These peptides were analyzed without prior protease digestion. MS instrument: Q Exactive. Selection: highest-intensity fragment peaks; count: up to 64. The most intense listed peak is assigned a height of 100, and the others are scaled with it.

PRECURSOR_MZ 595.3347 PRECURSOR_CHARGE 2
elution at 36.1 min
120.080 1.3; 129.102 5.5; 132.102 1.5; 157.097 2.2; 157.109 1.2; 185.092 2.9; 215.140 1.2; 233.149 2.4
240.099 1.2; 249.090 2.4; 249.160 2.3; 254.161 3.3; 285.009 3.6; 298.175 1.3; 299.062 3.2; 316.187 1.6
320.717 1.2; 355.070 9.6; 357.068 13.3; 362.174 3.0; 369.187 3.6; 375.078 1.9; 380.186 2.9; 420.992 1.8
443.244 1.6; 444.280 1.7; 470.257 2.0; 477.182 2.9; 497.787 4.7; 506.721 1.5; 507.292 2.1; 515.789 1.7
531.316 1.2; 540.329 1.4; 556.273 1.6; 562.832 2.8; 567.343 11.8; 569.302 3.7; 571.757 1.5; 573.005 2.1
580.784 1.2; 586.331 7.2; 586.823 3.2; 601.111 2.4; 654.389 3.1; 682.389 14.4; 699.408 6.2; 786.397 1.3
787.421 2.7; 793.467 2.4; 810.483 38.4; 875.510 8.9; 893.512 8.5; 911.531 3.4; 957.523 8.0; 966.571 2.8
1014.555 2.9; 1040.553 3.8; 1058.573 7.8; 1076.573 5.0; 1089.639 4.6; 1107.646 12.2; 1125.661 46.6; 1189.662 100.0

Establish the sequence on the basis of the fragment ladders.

The precursor's neutral mass is 1188.655 Da, given m/z 595.3347 and charge 2+.

Stepping through the y ions from the C-terminus, beginning from water plus a proton (19.018):
y1 132.102: +113.084 = L/I
y2 233.149: +101.047 = T
y3 380.186: +147.037 = M(+15.99)
Gap from the last y ion to MH+: 809.48 = a stretch of undetermined residues

b fragments, read from the N-terminus, starting with one proton (1.007):
b2 254.161: +253.154 = a gap consistent with P + R
b3 369.187: +115.026 = D
b5 569.302: +200.115 = a gap consistent with L/I + S, or T + V
b6 682.389: +113.087 = L/I
b7 810.483: +128.094 = K
b8 957.523: +147.040 = M(+15.99)
b9 1058.573: +101.050 = T
Step from the final b ion to the whole peptide (MH+ - H2O): 113.08 = L/I

These steps get as far as <gap 253.154>D<gap 200.115>LKM[+15.9949]TL, leaving the gaps open. Leu and Ile weigh the same, so both are written L.

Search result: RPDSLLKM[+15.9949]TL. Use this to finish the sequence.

253.154 Da is RP, whose residues add up to 253.154.
200.115 Da is SL, whose residues add up to 200.116.
The whole peptide comes to 1188.654 Da, against 1188.655 measured.

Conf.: confident, 99%
What each peak is: y1 = 132.102, y2-H2O = 215.140, y2 = 233.149, b2 = 254.161, y3-CH4SO = 316.187, y3-H2O = 362.174, b3 = 369.187, y3 = 380.186, y4-CH4SO = 444.280, b8-H2O++ = 470.257, b5 = 569.302, prec-H2O++ = 586.331, prec-NH3++ = 586.823, a6 = 654.389, b6 = 682.389, b7-NH3 = 793.467, b7 = 810.483, b8 = 957.523, b9-H2O = 1040.553, b9 = 1058.573, prec = 1189.662